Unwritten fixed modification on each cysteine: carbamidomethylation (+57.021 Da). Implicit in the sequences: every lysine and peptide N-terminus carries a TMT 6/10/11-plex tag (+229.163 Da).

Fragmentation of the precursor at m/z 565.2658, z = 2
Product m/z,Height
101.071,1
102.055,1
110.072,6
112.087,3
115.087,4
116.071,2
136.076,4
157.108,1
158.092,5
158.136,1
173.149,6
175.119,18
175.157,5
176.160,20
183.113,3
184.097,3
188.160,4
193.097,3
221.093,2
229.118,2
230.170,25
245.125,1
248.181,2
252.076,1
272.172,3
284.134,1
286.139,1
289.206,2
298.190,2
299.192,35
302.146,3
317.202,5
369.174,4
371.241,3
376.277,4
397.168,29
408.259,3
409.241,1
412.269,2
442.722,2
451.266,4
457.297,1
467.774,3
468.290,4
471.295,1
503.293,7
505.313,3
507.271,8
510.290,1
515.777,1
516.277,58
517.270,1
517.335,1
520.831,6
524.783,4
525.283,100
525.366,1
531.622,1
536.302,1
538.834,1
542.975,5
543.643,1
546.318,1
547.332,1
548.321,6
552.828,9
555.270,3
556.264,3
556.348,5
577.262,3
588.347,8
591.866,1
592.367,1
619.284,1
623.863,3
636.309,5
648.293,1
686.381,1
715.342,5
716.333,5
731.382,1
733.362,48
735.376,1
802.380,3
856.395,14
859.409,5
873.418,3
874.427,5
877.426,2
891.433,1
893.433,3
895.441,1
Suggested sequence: S[Phospho]PPGYGSR, probable
Elemental formula: C43[13C]4H74N12[15N]O17P; Calculated mass: 1128.5168 Da; Backbone bonds with an ion: 4 of 7; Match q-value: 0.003; Residues the ladder does not order: P3-G4, Y5-S7
What each peak is: 516.277 precursor-H3PO4 2+, 733.362 y7, 397.168 b1, 230.170 tag ion, 175.119 y1, 636.309 y6, 716.333 y7-NH3, 158.092 y1-NH3, 369.174 a1, 136.076 Imm-Y, 556.264 precursor-H2O 2+, 112.087 Imm-R-NH3, 302.146 y3-NH3, 245.125 y2-NH3, 648.293 b4, 619.284 y6-NH3, 157.108 y1-H2O

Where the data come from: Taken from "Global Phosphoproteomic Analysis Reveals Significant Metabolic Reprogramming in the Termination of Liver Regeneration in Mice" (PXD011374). The origin of the sample is Mus musculus. Recorded for this sample: material: liver; extract: phosphopeptides (IMAC enrichment). The protein sample was treated with trypsin for digestion. These are HCD spectra acquired on Q Exactive Plus.